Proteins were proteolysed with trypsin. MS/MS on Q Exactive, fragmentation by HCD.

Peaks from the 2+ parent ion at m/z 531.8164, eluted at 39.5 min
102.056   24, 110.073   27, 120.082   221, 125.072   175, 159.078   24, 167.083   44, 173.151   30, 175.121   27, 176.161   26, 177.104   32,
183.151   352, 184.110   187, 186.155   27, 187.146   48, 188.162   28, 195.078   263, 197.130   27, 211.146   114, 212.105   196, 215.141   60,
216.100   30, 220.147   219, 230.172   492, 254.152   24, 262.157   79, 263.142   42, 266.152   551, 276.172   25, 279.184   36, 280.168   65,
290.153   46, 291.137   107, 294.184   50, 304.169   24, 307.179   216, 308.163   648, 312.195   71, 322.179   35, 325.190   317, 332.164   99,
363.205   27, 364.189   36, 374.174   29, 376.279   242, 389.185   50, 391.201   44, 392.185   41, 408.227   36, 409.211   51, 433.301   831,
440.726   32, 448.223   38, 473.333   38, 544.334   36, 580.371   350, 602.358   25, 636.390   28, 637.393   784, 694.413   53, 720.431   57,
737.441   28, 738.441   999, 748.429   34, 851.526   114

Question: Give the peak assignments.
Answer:
y1	376.279
y2	433.301
y3	580.371
y4	637.393
y5	738.441
y6	851.526
b2	212.105
b3	325.190
y5-H2O	720.431
b2-NH3	195.078
b3-H2O	307.179
b3-NH3	308.163
b4-H2O	408.227
b4-NH3	409.211
a2	184.110
int TG	159.078
int PI-CO	183.151
int IT-CO	187.146
int IT-H2O	197.130
int PI	211.146
int IT	215.141
int PIT-H2O	294.184
int PIT	312.195
Imm-F	120.082
tag ion	230.172

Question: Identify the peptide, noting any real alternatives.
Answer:
- NPITGFGK(tmt) [0.99]

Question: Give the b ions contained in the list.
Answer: b2 and b3.

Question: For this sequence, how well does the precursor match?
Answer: Compared with the calculated m/z (531.8109), the error amounts to +10.4 ppm.

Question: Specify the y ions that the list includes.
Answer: y1, y2, y3, y4, y5 and y6.

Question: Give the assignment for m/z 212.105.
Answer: mz=212.105; ion=b2; description=the first 2 residues (NP), charge 1+